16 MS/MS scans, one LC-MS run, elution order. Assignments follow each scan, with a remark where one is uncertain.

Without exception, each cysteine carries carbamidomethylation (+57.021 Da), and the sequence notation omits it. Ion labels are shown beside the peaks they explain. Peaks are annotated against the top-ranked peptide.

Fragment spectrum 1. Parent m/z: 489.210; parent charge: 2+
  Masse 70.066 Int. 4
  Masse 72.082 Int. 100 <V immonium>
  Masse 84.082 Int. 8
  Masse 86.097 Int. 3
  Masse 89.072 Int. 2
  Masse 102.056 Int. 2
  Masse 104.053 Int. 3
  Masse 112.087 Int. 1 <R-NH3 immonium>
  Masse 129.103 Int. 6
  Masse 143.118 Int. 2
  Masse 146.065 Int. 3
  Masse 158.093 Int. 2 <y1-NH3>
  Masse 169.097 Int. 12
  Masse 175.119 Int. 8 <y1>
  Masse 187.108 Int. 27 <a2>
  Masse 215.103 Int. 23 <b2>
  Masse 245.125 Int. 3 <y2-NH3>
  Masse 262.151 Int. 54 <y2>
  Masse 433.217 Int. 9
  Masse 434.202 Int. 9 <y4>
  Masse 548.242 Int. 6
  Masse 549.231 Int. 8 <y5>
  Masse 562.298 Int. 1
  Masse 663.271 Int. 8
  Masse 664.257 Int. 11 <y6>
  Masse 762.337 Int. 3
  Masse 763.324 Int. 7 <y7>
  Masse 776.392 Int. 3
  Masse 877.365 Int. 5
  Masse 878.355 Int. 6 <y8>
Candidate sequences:
1. VDVDDGN[+0.9840]SR [0.99]
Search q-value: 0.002
Source protein: Ras-related protein RABG3f (RABG3F, Q9LS94)
Protein positions: 127-135

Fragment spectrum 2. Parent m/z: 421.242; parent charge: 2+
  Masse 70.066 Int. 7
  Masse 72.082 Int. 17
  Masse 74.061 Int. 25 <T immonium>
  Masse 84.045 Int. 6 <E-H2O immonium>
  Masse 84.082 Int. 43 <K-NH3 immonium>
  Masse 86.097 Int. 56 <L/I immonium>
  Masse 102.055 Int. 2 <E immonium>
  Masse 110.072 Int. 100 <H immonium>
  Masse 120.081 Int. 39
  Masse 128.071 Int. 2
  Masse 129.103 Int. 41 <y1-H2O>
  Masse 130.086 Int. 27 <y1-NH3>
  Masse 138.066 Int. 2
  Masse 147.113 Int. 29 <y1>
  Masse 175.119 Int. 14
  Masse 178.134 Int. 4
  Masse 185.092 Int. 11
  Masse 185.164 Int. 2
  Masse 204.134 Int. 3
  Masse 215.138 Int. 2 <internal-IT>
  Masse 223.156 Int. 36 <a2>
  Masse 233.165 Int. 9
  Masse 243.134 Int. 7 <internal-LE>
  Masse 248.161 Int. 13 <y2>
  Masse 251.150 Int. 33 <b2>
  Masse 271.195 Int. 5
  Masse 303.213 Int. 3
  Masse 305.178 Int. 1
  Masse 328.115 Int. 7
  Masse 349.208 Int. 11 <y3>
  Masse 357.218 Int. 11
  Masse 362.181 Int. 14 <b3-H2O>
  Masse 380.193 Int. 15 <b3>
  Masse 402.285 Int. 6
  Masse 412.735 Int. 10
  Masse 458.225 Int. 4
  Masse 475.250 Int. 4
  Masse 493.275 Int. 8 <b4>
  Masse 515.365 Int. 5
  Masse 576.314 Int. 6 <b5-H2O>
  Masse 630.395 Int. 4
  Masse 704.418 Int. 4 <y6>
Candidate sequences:
1. HLEITTK [0.98]
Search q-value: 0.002

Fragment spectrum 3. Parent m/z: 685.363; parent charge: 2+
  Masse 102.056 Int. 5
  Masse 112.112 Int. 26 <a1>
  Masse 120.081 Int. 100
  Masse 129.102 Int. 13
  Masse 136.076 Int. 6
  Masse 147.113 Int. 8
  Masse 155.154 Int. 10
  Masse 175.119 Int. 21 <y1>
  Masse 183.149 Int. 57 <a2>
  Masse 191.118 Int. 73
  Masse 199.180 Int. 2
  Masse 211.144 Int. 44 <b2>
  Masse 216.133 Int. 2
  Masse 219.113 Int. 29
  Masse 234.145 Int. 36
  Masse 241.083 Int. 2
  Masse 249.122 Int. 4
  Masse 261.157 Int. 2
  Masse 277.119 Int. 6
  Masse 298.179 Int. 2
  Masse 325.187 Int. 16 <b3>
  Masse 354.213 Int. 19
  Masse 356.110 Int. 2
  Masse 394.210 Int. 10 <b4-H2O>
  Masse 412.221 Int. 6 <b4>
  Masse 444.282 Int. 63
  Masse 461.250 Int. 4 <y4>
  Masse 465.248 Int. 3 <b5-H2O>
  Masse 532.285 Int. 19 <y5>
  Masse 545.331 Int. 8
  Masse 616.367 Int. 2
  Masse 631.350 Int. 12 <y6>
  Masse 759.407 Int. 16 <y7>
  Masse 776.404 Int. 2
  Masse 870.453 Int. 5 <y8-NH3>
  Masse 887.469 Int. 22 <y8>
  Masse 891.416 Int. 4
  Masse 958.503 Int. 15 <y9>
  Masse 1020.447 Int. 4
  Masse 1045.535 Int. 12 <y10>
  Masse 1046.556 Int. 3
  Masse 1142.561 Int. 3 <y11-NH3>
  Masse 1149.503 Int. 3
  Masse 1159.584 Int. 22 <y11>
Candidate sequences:
1. [+26.0157]-IANSAQQVANTAR [0.80]
2. another sequence or form [0.20]

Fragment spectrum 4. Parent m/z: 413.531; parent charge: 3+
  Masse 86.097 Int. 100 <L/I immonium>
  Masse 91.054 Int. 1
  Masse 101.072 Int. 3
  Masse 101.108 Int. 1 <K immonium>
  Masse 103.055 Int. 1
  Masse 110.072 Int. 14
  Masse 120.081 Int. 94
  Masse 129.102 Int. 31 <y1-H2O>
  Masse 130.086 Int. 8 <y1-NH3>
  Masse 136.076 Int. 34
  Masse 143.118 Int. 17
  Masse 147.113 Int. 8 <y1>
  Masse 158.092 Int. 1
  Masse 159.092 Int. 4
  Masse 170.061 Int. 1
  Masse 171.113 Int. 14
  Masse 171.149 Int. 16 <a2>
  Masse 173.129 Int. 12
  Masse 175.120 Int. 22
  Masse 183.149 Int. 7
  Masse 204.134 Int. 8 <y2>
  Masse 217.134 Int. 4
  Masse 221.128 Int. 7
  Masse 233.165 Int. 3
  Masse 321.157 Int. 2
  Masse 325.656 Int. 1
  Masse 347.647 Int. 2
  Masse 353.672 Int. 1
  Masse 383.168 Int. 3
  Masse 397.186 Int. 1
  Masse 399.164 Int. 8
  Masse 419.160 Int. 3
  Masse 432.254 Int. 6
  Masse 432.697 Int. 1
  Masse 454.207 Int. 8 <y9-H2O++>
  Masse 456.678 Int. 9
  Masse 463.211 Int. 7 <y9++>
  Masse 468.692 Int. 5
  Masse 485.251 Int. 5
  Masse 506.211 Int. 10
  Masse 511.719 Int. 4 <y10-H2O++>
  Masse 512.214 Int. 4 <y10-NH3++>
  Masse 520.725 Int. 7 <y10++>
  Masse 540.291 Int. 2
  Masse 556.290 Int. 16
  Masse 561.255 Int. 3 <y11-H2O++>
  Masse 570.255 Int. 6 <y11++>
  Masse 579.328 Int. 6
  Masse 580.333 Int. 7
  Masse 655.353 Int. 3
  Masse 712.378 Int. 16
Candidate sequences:
1. VVDAMGVPIDGK, carrying a calcium ion in place of two protons (+37.947 Da) at an undetermined site [0.40]
2. another sequence or form [0.60]

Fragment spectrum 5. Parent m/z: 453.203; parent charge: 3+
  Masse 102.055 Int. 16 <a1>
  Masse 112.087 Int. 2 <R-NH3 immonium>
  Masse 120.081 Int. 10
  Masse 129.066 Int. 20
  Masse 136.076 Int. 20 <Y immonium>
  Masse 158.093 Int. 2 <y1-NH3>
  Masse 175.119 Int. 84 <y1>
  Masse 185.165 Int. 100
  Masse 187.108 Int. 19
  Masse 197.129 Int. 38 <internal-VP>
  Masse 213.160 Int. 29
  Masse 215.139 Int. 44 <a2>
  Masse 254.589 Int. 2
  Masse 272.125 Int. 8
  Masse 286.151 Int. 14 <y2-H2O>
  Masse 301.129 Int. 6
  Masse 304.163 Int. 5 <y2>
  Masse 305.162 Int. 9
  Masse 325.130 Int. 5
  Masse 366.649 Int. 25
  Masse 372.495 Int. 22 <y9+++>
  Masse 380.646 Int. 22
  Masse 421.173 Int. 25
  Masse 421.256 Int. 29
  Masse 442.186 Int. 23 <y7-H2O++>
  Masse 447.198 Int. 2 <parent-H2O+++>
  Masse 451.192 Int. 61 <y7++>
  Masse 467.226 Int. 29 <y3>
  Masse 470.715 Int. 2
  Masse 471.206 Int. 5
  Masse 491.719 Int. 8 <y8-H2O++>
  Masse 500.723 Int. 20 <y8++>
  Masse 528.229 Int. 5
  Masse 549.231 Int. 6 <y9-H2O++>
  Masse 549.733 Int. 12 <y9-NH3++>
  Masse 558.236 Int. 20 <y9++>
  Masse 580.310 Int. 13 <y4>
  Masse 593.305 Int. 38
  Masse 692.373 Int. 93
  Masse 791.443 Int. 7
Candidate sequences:
1. EIDVPGEIYER + a calcium ion in place of two protons (+37.947 Da) (site open) [0.75]
2. ELDVPGEIYER, carrying a calcium ion in place of two protons (+37.947 Da) at an undetermined site [0.15]
The I/L forms fit the peaks equally well.

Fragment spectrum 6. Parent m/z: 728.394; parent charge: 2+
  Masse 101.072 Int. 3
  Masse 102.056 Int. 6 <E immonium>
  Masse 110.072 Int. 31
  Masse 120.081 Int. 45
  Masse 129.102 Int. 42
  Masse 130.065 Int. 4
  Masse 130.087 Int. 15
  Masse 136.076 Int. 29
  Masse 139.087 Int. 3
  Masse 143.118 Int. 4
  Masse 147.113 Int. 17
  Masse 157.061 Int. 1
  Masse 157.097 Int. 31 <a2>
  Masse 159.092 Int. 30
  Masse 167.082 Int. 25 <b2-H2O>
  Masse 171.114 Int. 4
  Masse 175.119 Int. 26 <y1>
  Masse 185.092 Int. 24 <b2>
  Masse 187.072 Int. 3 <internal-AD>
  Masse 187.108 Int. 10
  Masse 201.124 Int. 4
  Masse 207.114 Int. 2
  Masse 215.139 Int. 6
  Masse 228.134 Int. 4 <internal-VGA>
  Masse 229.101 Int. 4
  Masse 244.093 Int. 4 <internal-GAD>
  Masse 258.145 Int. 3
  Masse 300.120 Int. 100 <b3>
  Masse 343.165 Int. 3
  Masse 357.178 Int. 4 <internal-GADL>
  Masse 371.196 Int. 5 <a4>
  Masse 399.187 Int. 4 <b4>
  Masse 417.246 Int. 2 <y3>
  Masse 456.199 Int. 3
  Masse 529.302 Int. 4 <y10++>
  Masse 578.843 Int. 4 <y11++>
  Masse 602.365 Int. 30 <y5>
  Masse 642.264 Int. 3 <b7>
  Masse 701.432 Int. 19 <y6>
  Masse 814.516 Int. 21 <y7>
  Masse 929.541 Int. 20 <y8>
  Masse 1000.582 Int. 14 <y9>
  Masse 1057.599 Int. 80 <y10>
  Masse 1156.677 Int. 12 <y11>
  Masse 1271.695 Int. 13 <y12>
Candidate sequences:
1. [+42.0106]-AADVGADLVGKIER [0.80]
2. another sequence or form [0.20]

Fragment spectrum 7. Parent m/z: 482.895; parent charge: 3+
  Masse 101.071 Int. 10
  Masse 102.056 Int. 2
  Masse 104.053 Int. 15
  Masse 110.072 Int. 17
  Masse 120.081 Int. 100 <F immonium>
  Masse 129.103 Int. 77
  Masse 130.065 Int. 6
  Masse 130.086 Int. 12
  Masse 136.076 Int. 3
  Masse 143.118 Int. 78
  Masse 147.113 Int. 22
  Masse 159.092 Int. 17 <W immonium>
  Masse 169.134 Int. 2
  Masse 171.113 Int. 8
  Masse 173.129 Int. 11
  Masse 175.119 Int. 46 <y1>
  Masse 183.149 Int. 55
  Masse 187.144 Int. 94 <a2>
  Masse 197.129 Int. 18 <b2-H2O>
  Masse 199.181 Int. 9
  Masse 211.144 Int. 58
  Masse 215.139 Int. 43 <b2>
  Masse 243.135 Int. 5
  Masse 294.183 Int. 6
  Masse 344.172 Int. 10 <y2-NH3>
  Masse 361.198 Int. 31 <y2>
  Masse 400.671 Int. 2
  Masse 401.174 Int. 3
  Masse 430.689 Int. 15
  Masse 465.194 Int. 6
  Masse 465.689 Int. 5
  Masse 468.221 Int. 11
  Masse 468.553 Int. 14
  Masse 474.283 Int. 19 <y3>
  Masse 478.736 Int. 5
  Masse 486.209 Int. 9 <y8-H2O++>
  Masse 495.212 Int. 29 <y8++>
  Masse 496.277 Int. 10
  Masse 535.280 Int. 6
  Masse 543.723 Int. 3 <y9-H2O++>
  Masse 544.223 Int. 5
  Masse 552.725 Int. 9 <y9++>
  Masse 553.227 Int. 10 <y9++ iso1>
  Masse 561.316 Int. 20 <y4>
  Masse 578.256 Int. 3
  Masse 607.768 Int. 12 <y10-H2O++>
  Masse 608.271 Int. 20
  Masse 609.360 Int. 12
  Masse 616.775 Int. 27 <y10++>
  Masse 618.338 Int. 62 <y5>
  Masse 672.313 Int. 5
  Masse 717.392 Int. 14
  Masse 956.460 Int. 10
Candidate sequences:
1. TIKDEGFGSLWR, carrying a calcium ion in place of two protons (+37.947 Da) at an undetermined site [0.90]

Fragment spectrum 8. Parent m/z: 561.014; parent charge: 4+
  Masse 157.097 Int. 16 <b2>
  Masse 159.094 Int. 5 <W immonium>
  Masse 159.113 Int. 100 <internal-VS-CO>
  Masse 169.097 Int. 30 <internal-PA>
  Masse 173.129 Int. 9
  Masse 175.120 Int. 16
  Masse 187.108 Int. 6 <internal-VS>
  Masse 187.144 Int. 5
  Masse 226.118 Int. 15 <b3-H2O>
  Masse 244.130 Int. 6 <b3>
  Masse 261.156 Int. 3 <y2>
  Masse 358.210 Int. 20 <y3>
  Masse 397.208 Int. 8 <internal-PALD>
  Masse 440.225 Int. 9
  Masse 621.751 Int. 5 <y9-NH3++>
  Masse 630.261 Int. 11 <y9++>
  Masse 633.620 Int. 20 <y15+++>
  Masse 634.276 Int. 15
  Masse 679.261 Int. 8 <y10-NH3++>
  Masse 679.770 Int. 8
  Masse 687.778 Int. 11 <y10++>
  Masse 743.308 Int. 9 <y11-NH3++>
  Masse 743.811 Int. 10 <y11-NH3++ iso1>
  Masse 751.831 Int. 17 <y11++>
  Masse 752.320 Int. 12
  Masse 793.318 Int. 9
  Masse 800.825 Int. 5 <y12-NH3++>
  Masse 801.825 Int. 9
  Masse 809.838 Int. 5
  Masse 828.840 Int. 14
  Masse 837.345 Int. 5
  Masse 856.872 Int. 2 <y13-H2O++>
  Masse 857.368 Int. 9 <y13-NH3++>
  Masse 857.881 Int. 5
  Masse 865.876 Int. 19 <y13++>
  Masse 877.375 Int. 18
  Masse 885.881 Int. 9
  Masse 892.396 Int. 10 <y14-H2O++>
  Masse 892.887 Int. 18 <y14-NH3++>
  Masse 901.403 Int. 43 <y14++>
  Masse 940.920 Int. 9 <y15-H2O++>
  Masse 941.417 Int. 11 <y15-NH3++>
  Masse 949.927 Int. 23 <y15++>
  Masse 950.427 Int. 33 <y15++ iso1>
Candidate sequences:
1. GVSVPALDKDCLWEFQPNK with a calcium ion in place of two protons (+37.947 Da) (unlocalised) [0.90]
Source protein: V-type proton ATPase catalytic subunit A (VHA-A, O23654)
Protein positions: 124-142

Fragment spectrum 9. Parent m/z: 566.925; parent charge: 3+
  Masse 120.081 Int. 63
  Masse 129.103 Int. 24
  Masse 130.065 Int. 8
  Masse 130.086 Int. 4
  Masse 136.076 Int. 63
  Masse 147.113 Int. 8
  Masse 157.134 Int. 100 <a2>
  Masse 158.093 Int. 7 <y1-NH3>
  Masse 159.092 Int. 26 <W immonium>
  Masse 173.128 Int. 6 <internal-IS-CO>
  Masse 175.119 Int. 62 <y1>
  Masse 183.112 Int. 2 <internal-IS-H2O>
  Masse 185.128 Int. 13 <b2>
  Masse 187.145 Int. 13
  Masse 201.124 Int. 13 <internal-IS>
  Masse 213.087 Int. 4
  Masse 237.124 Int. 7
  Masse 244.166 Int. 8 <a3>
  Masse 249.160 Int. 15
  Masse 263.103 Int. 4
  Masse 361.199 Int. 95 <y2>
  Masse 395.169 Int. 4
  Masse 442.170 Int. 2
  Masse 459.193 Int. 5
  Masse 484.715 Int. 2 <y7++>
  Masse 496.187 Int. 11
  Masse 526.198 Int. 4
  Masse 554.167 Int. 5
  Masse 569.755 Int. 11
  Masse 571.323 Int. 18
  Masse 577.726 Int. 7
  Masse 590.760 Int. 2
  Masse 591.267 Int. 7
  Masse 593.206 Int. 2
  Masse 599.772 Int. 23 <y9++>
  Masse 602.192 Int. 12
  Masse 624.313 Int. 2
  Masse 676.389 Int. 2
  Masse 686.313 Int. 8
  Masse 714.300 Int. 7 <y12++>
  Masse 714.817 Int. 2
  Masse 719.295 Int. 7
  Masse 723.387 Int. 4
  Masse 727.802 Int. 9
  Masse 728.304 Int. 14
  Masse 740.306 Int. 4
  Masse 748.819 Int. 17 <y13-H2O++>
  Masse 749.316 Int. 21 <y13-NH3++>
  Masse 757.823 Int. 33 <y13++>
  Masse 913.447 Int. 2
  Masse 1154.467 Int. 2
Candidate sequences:
1. AISGGDMVNLNLDWR and a calcium ion in place of two protons (+37.947 Da), position not fixed by the fragments [0.30]
2. another sequence or form [0.70]

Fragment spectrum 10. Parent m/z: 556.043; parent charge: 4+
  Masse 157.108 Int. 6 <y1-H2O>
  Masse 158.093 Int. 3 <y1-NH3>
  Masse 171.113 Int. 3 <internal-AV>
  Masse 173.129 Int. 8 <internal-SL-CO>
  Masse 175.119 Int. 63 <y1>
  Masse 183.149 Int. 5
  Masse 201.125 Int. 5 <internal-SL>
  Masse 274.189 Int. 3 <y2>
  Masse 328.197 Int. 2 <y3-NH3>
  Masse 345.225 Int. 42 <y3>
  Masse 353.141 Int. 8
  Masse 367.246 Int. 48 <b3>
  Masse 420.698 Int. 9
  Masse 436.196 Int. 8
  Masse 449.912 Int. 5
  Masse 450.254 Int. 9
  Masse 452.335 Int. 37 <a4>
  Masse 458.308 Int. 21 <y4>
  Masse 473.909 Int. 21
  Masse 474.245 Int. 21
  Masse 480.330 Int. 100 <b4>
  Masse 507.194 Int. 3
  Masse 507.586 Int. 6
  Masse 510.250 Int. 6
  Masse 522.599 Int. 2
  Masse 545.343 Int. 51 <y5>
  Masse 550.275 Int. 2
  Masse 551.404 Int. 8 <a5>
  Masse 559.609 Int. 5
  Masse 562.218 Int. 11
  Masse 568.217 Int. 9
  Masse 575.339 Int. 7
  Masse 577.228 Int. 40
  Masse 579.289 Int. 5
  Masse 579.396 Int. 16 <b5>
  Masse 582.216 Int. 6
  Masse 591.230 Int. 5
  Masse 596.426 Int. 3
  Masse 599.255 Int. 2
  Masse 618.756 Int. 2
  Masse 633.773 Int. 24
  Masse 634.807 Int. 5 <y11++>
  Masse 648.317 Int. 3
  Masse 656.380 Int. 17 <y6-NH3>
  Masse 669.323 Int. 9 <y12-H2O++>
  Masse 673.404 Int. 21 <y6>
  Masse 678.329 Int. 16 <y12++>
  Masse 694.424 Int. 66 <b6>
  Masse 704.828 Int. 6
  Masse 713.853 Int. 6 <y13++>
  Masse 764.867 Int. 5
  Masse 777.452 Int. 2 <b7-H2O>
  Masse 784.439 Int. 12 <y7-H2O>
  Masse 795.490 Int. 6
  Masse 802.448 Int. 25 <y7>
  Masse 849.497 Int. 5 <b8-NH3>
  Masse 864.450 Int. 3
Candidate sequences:
1. RPLLVDTASSLLDEQSLAVR + a calcium ion in place of two protons (+37.947 Da) (site open) [0.90]

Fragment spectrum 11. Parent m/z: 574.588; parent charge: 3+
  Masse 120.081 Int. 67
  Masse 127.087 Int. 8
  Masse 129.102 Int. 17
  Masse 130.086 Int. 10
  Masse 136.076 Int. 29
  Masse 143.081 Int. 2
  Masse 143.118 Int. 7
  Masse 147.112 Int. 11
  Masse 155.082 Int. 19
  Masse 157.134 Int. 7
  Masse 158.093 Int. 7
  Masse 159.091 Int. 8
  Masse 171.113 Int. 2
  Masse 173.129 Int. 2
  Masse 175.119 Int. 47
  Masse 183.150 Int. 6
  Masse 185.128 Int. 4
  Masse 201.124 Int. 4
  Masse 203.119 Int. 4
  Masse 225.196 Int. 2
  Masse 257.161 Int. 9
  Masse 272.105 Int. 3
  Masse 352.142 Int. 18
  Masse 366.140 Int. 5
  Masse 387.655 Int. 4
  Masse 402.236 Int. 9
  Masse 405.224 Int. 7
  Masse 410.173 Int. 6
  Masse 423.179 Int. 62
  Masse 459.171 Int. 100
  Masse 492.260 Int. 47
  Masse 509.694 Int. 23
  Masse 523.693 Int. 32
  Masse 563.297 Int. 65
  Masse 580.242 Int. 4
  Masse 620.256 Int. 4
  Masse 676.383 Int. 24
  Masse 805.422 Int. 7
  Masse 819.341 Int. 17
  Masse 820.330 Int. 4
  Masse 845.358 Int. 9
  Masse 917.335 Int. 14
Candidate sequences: no peptide assigned

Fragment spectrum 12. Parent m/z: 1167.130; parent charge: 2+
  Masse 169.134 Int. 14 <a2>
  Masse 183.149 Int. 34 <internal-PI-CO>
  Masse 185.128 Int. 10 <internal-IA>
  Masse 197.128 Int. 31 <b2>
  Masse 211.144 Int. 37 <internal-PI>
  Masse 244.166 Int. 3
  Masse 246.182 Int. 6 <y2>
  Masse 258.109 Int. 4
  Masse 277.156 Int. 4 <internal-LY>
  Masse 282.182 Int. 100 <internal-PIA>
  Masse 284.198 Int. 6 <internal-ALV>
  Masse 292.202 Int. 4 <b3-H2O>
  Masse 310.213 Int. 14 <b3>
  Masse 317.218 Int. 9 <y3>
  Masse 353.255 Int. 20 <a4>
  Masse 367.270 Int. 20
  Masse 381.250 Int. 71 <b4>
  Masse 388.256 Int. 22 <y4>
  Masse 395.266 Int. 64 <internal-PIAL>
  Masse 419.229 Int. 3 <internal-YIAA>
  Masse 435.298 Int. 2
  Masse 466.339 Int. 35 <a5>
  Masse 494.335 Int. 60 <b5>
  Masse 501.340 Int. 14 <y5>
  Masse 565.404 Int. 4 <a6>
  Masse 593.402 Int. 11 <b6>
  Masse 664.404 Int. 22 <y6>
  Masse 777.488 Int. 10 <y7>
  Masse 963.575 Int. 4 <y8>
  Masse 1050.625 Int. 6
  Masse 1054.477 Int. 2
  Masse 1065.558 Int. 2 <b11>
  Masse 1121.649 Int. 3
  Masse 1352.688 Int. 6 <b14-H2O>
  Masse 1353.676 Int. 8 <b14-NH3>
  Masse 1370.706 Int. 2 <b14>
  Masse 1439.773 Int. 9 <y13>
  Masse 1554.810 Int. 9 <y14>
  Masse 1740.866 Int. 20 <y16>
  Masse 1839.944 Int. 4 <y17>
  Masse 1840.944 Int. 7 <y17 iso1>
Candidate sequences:
1. VPIALVGEN[+0.9840]GNFASWLYIAAVK [0.98]
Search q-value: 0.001

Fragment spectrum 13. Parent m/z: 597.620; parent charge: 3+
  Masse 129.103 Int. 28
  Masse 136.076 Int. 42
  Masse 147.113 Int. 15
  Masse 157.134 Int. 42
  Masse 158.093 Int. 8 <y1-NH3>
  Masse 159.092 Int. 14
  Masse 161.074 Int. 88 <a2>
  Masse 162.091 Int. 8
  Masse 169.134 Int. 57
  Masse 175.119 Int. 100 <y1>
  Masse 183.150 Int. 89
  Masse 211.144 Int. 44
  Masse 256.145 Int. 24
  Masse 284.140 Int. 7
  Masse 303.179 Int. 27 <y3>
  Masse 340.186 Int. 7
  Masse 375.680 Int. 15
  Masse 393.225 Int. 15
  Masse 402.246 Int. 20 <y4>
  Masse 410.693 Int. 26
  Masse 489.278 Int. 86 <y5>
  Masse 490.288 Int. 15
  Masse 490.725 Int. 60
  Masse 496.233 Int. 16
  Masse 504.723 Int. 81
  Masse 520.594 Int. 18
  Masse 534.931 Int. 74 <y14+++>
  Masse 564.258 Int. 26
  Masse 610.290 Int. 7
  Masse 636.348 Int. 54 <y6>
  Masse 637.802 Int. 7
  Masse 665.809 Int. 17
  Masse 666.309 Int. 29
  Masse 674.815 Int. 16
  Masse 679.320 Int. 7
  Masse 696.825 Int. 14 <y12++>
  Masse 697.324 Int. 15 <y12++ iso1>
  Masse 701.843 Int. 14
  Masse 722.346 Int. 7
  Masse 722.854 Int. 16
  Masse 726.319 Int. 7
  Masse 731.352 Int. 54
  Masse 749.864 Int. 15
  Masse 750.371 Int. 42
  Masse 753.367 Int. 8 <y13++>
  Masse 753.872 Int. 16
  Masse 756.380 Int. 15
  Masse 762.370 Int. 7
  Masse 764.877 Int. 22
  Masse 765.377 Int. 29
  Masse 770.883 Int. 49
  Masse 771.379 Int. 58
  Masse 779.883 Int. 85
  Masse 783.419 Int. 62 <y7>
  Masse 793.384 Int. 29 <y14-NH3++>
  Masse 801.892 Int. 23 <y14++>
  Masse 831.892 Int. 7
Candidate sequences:
1. GMPLEVITEFFSVGAR with a calcium ion in place of two protons (+37.947 Da); the site is not settled [0.90]

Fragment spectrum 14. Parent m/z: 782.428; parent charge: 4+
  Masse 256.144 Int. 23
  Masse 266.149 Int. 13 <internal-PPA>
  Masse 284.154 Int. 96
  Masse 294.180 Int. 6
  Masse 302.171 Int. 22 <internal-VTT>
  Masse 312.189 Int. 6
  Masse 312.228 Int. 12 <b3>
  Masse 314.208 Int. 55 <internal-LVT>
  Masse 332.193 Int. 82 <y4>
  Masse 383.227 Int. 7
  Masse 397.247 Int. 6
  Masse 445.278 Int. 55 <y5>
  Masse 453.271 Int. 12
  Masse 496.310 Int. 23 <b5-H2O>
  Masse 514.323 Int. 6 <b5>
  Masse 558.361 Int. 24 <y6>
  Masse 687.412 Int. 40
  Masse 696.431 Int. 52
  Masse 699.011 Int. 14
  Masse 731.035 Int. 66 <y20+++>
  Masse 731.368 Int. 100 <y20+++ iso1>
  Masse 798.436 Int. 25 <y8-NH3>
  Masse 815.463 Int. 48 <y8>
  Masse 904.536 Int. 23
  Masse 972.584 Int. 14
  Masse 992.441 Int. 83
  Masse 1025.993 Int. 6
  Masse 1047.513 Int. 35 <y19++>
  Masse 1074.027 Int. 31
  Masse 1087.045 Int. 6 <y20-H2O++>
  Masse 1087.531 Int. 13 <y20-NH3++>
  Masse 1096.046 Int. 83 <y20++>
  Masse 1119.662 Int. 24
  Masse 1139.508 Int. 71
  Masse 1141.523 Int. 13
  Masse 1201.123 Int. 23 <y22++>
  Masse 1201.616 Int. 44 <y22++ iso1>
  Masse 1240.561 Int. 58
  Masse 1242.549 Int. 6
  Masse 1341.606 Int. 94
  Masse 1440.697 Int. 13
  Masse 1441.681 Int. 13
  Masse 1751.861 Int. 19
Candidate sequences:
1. VLVTTVIPLPPAEEKELTETLQEIIGAGK with a calcium ion in place of two protons (+37.947 Da) (unlocalised) [0.40]
2. another sequence or form [0.60]

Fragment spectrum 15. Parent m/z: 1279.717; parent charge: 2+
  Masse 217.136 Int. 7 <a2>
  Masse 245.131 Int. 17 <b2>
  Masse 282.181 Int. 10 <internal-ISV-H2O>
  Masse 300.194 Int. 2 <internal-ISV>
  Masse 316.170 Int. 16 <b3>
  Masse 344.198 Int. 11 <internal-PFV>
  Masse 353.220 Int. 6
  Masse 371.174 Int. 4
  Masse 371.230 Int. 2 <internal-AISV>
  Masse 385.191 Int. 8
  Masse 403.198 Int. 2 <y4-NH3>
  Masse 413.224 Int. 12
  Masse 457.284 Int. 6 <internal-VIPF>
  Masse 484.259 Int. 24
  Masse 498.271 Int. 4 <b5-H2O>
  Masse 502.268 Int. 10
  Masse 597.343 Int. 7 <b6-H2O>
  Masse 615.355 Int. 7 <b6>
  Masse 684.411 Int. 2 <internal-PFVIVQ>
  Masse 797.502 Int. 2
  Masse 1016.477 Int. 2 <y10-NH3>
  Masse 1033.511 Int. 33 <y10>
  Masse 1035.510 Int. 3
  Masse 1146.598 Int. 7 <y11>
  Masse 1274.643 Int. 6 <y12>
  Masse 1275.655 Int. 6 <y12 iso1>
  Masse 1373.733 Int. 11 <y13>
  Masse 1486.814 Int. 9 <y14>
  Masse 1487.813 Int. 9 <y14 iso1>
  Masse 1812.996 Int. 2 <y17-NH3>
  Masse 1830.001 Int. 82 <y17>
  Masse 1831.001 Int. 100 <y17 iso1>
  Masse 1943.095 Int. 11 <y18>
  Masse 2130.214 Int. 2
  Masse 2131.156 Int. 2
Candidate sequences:
1. IMAISVIPFVIVQLPQMLGSTSGR isolated at M+1 [0.90]
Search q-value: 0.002

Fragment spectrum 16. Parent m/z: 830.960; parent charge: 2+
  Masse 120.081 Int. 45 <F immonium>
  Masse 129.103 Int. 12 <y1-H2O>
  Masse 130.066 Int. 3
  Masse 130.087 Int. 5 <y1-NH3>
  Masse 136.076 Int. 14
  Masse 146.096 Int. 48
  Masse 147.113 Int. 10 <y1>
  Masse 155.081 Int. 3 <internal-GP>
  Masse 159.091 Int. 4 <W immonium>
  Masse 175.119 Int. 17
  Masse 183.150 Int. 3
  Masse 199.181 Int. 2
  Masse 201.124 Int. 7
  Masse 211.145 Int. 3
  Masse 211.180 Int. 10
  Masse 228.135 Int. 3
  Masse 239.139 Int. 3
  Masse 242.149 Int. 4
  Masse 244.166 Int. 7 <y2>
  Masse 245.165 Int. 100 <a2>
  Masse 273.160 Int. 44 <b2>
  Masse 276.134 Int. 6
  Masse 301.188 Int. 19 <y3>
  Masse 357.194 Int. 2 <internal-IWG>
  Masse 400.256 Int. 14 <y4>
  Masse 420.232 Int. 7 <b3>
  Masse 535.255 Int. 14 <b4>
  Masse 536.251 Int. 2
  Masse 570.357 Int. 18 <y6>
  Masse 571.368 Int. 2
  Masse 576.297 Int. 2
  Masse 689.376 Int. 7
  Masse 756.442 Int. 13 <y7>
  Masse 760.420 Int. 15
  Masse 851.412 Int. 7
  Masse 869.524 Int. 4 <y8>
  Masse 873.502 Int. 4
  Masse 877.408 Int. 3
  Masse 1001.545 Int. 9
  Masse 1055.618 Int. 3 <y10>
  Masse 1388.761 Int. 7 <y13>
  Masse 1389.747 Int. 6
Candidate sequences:
1. [+26.0157]-VFFDASVIWGLVGPK [0.90]
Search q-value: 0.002

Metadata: Sample from Arabidopsis thaliana. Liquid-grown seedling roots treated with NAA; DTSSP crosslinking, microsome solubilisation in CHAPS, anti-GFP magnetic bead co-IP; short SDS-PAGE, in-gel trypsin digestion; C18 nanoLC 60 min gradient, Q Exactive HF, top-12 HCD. Conditions of this sample: strain: Col-0; material: roots; treatment: naphthyl acetic acid; dose: 5 µM; time: 3 days after treatment (17 days growth); medium: 0.3x Murashige and Skoog, 1% sucrose, liquid; extract: anti-GFP co-immunoprecipitation of crosslinked microsomes. Enzyme used for proteolysis: trypsin.